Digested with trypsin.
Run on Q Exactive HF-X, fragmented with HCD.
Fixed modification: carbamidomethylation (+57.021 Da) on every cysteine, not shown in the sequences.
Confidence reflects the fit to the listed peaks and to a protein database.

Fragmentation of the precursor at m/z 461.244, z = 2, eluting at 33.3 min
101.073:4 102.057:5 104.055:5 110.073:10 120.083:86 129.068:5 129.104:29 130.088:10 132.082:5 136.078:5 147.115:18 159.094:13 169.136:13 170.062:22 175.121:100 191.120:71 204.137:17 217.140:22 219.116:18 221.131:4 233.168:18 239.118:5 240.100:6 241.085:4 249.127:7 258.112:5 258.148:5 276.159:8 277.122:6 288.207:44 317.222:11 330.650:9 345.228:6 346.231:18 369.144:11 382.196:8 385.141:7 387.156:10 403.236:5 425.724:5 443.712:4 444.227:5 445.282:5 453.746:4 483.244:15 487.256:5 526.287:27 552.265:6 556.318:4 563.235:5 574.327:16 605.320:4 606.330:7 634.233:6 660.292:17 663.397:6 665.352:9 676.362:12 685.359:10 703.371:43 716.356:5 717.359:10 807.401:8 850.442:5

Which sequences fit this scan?
- AFEEQIGK	secure, 99%

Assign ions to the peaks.
101.073 (imm. Q), 102.057 (imm. E), 120.083 (imm. F), 129.104 (y(1)-18), 130.088 (y(1)-17), 147.115 (y(1)), 191.120 (a(2)), 204.137 (y(2)), 219.116 (b(2)), 317.222 (y(3)), 369.144 (internal EEQ-18), 387.156 (internal EEQ), 425.724 (y(7)^2), 445.282 (y(4)), 556.318 (y(5)-18), 574.327 (y(5)), 685.359 (y(6)-18), 703.371 (y(6)), 850.442 (y(7))